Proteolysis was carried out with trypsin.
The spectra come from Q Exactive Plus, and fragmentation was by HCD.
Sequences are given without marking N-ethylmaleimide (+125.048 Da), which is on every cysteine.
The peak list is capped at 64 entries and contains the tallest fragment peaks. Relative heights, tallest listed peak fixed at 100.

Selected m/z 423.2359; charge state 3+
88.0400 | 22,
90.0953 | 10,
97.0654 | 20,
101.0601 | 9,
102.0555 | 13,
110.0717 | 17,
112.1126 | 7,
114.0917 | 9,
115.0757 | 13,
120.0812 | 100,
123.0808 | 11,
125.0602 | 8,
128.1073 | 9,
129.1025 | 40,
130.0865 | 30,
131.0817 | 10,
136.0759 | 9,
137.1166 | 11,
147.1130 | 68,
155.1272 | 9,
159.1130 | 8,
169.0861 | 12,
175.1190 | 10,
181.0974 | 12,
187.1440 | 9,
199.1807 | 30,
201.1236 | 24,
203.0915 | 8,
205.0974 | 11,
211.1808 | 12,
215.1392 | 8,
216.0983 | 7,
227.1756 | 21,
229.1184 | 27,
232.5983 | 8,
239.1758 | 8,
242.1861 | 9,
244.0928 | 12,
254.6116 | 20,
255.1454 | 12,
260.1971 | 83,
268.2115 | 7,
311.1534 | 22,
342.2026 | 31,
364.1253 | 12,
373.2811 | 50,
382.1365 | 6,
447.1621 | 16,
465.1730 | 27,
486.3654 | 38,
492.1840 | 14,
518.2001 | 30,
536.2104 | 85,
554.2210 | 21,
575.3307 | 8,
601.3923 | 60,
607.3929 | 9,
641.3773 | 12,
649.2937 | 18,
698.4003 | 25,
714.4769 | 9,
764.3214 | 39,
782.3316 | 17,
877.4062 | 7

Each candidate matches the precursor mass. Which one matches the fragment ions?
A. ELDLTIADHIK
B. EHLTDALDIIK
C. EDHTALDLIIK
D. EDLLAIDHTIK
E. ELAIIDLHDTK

C
Matched b and y ion counts: 2 for A, 5 for B, 10 for C, 2 for D and 1 for E.

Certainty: 0.99
Interpreted peaks: 88.0400 -> imm(D); 102.0555 -> a(1); 110.0717 -> imm(H); 129.1025 -> y(1)-H2O; 130.0865 -> y(1)-NH3; 147.1130 -> y(1); 187.1440 -> y(3)(2+); 199.1807 -> int(LI-CO); 201.1236 -> int(LD-CO); 227.1756 -> int(LI); 229.1184 -> int(LD); 242.1861 -> y(2)-H2O; 260.1971 -> y(2); 342.2026 -> int(LDL); 364.1253 -> b(3)-H2O; 373.2811 -> y(3); 382.1365 -> b(3); 465.1730 -> b(4)-H2O; 486.3654 -> y(4); 536.2104 -> b(5)-H2O; 554.2210 -> b(5); 601.3923 -> y(5); 649.2937 -> b(6)-H2O; 714.4769 -> y(6); 764.3214 -> b(7)-H2O; 782.3316 -> b(7); 877.4062 -> b(8)-H2O